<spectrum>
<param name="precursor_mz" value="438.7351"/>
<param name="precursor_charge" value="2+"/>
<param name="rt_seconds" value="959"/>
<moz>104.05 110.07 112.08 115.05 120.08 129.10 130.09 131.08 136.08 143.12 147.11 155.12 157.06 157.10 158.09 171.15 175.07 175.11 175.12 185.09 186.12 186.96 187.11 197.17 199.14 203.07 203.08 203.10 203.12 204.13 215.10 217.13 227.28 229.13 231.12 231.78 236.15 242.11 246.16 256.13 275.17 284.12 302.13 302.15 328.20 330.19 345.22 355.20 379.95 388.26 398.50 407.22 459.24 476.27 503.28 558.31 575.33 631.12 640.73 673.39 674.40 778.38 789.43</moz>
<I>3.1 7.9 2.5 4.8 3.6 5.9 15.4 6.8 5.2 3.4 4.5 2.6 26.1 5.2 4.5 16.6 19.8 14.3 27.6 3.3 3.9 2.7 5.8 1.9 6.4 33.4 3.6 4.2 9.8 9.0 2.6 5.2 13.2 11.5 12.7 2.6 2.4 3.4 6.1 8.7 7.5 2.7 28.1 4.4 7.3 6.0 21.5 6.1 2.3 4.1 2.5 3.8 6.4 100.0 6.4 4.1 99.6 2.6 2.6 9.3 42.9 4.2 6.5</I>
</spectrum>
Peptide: SDVVMVAR, secure
Calculated monoisotopic mass: 875.4535 Da | Mass error: +2.5 ppm | Matched intensity: 69% | Backbone bonds with an ion: 7 of 7 | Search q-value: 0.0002 | Peptide ends: one end was not made by the enzyme
Fragment ions: 175.12 y1 +R | 246.16 y2 +A | 345.22 y3 +V | 476.27 y4 +M | 575.33 y5 +V | 674.40 y6 +V | 789.43 y7 +D | 203.07 b2 +SD | 302.13 b3 +V | 158.09 y1-NH3 | 229.13 y2-NH3 | 328.20 y3-NH3 | 459.24 y4-NH3 | 558.31 y5-NH3 | 284.12 b3-H2O | 175.07 a2 | 171.15 int(VV-CO) | 187.11 int(DV-CO) | 199.14 int(VV) | 203.12 int(VM-CO) | 215.10 int(DV) | 231.12 int(VM) | 302.15 int(MVA) | 330.19 int(VVM) | 104.05 imm(M)

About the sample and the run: Enzyme: trypsin. Ions fragmented via HCD.